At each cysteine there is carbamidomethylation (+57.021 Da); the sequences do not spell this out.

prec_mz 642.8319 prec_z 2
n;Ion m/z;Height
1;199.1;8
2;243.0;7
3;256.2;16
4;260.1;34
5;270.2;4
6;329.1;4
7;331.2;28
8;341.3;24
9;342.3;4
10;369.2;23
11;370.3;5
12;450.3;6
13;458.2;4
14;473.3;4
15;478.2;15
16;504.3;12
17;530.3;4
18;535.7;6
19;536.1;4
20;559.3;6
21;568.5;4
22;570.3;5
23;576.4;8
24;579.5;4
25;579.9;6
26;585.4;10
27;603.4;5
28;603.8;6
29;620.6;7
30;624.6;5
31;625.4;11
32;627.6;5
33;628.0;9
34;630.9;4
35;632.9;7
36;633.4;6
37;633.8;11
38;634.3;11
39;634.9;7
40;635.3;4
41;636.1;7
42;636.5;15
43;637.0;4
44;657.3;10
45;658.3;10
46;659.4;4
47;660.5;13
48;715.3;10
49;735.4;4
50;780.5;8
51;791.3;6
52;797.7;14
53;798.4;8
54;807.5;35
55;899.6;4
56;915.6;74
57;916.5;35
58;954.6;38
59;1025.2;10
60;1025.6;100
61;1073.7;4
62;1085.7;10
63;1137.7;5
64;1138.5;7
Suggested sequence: MQAFFTDALIK, 99%
PTMs: none
Molecular formula: C60H93N13O16S
Mass error: -7.1 ppm
Backbone bonds with an ion: 6 of 10
From protein: Myosin motor domain-containing protein (AB1Y20_010655, A0AB34IPD0)
Position in protein: 465-475
Species: Prymnesium parvum
Precursor neutral mass: 1283.649 Da
Fragment ions: 243.0 -> b2-NH3+, 260.1 -> y2+ or b2+, 331.2 -> b3+, 450.3 -> a4+, 478.2 -> b4+, 504.3 -> y9-H2O++, 559.3 -> y5+, 625.4 -> b5+, 633.8 -> prec-H2O++, 660.5 -> y6+, 807.5 -> y7+, 954.6 -> y8+, 1025.6 -> y9+, 1138.5 -> b10+

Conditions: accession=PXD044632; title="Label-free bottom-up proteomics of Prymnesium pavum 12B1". Taxonomy: Prymnesium parvum. The sample: strain: 12B1; material: lyophilized cell pellet; extract: tryptic peptides (urea/SDS lysate). Proteolytic enzyme: trypsin. Spectra from Orbitrap Fusion, fragmentation method CID. Fragments were measured at unit resolution, so match them within 0.5 m/z.